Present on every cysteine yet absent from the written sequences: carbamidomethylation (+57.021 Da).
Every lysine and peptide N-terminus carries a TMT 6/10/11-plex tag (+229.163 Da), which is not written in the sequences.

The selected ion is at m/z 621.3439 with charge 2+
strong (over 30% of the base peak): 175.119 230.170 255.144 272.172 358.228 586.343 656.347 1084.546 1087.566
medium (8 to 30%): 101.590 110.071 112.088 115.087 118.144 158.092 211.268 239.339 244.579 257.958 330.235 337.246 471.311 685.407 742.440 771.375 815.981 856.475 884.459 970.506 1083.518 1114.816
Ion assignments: 175.119: y1; 272.172: y2; 656.347: y6; 771.375: y7; 884.459: y8; 358.228: b1; 471.311: b2; 586.343: b3; 685.407: b4; 742.440: b5; 856.475: b6; 970.506: b7; 158.092: y1-NH3; 255.144: y2-NH3; 330.235: a1; 112.088: immonium R-NH3; 230.170: tag ion
Rank 1: QLDVGNNPR
Certainty: 99%
Modified residues: only the fixed ones | Mass error: +0.4 ppm | Share of listed intensity explained: 75% | Cleavages seen: 8 of 8 | Protein match: Activin receptor type-1 (ACVR1, Q04771) | Protein's organism: Homo sapiens | Cleavage: one end was not made by the enzyme

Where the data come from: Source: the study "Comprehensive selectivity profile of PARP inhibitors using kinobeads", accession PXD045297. The sample analysed here came from Homo sapiens. Recorded for this sample: material: lysate mix of HEK293, K-562, HepG2 cells and placenta; method: kinobeads pull-down, TMT labelled. Digestion was done with trypsin.